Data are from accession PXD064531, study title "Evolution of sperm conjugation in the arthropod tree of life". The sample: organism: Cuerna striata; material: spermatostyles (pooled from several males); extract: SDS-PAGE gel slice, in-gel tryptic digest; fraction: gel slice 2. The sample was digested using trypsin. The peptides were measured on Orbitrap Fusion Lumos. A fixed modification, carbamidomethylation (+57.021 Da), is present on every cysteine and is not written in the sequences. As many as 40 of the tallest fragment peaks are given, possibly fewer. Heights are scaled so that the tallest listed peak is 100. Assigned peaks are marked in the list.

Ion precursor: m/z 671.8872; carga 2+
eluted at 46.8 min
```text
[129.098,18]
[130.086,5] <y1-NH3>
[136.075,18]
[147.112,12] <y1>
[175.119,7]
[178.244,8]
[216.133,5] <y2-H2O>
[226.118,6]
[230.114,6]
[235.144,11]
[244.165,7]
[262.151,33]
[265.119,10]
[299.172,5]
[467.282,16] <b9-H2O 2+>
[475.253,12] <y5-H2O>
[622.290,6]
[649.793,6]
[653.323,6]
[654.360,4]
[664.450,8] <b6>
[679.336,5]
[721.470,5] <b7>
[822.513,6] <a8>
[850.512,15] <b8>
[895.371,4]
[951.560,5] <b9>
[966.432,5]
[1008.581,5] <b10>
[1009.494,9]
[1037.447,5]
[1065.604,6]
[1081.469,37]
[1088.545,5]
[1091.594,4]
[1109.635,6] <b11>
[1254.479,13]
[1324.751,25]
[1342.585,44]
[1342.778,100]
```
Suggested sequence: RPVVLVGETGTSK, probability 0.99
Modifications: none
Formula: C58H103N17O19
Calculated mass: 1341.7616 Da
Error: -1.3 ppm
Share of listed intensity explained: 19%
Backbone bonds with an ion: 7 of 12
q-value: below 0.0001
Protein: AAA+ ATPase domain-containing protein (g.7160, A0A1B6F9S8)
Order taken from the database: R1-V6